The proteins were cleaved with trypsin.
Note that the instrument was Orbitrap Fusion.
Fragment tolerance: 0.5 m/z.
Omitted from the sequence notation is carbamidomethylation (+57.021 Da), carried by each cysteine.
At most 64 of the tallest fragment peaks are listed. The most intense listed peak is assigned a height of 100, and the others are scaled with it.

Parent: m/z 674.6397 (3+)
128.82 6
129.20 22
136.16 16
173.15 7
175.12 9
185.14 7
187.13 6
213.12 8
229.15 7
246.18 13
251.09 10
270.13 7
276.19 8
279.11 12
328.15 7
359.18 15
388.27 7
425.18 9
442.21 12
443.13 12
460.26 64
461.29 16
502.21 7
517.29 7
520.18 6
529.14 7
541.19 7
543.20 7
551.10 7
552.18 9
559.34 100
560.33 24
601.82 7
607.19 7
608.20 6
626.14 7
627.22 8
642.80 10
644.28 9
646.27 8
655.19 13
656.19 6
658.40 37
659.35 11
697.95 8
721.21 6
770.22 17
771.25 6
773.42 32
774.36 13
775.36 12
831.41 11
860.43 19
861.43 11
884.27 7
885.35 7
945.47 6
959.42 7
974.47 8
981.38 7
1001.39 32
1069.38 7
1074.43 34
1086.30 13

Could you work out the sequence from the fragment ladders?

The precursor's neutral mass is 2020.897 Da, given m/z 674.6397 and charge 3+.

We read the y series from the C-terminus, starting from water plus a proton (19.018):
y1 175.12: +156.10 = R
y2 246.18: +71.06 = A
y3 359.18: +113.00 = L/I
y4 460.26: +101.08 = T
y5 559.34: +99.08 = V
y6 658.40: +99.06 = V
y7 773.42: +115.02 = D
y8 860.43: +87.01 = S
y9 974.47: +114.04 = N
Delta mass, final y ion to intact peptide (MH+): 1047.43 = a stretch that the mass alone does not identify

Beginning at a proton (1.007), read the b ions from the N-terminus:
b2 279.11: +278.10 = possibly D + Y, or F + M, or M + M(+15.99) (order not shown)
b? 520.18: +241.07 = possibly K/Q + L/I (order not shown)
b? 607.19: +87.01 = S
b? 721.21: +114.02 = tentatively N, or G + G

Across the two ladders, b 721.21 to the complement of y 974.47: 327.23 = a stretch that the mass alone does not identify

So far the sequence reads [278.10 Da][241.07 Da]S[114.02 Da][327.23 Da]NSDVVTLAR, with masses in place of the unread parts. L stands for leucine or isoleucine, which have the same mass.

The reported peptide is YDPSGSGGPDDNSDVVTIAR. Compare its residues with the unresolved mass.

YD accounts for the 278.10 gap (calc. 278.090).
PSG accounts for the 241.07 gap (calc. 241.106).
GG accounts for the 114.02 gap (calc. 114.043).
PDD accounts for the 327.23 gap (calc. 327.107).
Its calculated mass is 2020.897 Da, and the precursor gives 2020.897.

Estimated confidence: very strong
Fragment matches: 559.34 is y5, 460.26 is y4, 658.40 is y6, 773.42 is y7, 560.33 is y5 iso1, 860.43 is y8, 461.29 is y4 iso1, 359.18 is y3, 774.36 is y7 iso1, 246.18 is y2, 442.21 is y4-H2O, 279.11 is b2, 861.43 is y8 iso1, 659.35 is y6 iso1, 251.09 is a2, 642.80 is y12-NH3^2+ or y12-H2O^2+, 175.12 is y1, 646.27 is b7-H2O, 974.47 is y9, 607.19 is b6, 502.21 is b5-H2O, 229.15 is y2-NH3, 721.21 is b8, 520.18 is b5